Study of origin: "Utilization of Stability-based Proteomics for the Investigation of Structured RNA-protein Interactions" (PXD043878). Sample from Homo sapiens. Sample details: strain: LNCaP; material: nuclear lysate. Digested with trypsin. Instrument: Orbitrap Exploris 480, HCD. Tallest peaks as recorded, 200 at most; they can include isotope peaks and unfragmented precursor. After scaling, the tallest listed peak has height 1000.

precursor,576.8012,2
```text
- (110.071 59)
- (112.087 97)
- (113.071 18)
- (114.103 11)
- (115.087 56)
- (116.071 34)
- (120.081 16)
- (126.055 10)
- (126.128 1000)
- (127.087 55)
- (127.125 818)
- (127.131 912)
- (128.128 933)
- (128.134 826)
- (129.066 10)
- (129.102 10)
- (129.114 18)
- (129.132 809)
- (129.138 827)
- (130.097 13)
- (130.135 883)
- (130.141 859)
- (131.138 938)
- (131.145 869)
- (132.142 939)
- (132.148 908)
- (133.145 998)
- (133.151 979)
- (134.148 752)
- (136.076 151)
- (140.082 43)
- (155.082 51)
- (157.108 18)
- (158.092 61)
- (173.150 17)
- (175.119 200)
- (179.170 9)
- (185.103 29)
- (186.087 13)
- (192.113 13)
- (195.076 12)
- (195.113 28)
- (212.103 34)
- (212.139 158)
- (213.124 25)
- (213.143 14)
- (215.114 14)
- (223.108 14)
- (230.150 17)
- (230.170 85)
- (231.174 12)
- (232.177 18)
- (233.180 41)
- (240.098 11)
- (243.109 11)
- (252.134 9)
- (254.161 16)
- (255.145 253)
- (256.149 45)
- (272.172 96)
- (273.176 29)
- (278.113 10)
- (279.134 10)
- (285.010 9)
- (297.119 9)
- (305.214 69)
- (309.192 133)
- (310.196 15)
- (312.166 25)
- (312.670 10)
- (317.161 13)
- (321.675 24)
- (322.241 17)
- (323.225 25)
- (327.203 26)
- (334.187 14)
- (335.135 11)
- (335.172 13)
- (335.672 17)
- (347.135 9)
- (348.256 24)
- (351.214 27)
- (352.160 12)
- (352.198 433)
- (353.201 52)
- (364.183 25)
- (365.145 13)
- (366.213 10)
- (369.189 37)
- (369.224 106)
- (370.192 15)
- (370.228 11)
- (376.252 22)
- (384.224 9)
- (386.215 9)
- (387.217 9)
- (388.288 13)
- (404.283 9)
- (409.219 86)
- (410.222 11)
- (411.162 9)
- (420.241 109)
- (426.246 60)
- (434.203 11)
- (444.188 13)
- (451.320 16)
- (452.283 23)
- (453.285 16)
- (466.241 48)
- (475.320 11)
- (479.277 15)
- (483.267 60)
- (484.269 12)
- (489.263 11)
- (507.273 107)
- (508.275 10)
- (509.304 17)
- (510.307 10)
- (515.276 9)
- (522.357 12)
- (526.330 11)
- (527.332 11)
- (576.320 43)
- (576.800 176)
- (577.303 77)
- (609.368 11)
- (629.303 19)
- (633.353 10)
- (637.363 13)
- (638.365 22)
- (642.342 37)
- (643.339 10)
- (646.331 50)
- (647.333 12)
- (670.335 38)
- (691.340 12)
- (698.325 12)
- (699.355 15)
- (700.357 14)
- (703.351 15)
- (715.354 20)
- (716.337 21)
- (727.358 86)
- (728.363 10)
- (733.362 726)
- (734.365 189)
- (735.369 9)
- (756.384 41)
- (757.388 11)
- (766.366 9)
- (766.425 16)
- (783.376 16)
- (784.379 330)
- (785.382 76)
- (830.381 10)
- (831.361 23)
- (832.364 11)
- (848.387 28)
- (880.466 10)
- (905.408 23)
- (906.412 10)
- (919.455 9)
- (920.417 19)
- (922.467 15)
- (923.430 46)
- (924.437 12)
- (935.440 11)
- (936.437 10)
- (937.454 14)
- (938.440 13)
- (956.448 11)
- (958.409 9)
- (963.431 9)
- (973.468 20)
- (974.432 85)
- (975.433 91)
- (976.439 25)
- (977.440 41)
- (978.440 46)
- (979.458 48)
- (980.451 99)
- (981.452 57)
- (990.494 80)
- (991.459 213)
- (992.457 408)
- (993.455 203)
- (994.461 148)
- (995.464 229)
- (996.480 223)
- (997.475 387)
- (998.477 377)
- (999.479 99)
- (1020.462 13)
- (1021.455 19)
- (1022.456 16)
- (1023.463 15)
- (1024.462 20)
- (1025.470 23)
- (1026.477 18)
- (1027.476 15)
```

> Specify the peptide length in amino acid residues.
Residues: 8.

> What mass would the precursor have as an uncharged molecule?
In daltons, 1151.588, from (m/z − 1.00728) × 2.

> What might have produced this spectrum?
{"(+304.21)-DSYGGPPR": 0.99}

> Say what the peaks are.
175.119 = y(1) | 272.172 = y(2) | 369.224 = y(3) | 426.246 = y(4) | 483.267 = y(5) | 646.331 = y(6) | 733.362 = y(7) | 420.241 = b(1) | 507.273 = b(2) | 670.335 = b(3) | 727.358 = b(4) | 784.379 = b(5) | 157.108 = y(1)-18 | 158.092 = y(1)-17 | 254.161 = y(2)-18 | 255.145 = y(2)-17 | 351.214 = y(3)-18 | 352.198 = y(3)-17 | 409.219 = y(4)-17 | 466.241 = y(5)-17 | 629.303 = y(6)-17 | 715.354 = y(7)-18 | 716.337 = y(7)-17 | 489.263 = b(2)-18 | 766.366 = b(5)-18 | 479.277 = a(2) | 642.342 = a(3) | 756.384 = a(5) | 576.800 = prec^2+ | 127.087 = GP-28 internal | 155.082 = GP internal | 195.113 = PP internal | 212.103 = GGP internal | 252.134 = GPP internal | 278.113 = YGG internal | 365.145 = SYGG internal | 112.087 = immonium R-17 | 129.114 = immonium R | 136.076 = immonium Y | 305.214 = tag ion | 126.128 = tag reporter | 127.125 = tag reporter | 127.131 = tag reporter | 128.128 = tag reporter | 128.134 = tag reporter | 129.132 = tag reporter | 129.138 = tag reporter | 130.135 = tag reporter | 130.141 = tag reporter | 131.138 = tag reporter | 131.145 = tag reporter | 132.142 = tag reporter | 132.148 = tag reporter | 133.145 = tag reporter | 133.151 = tag reporter | 134.148 = tag reporter | 256.149 = y(2)-17 M+1 | 273.176 = y(2) M+1 | 353.201 = y(3)-17 M+1 | 370.228 = y(3) M+1 | 410.222 = y(4)-17 M+1 | 484.269 = y(5) M+1 | 508.275 = b(2) M+1 | 577.303 = prec^2+ M+1 | 647.333 = y(6) M+1 | 728.363 = b(4) M+1 | 734.365 = y(7) M+1 | 735.369 = y(7) M+2 | 757.388 = a(5) M+1 | 785.382 = b(5) M+1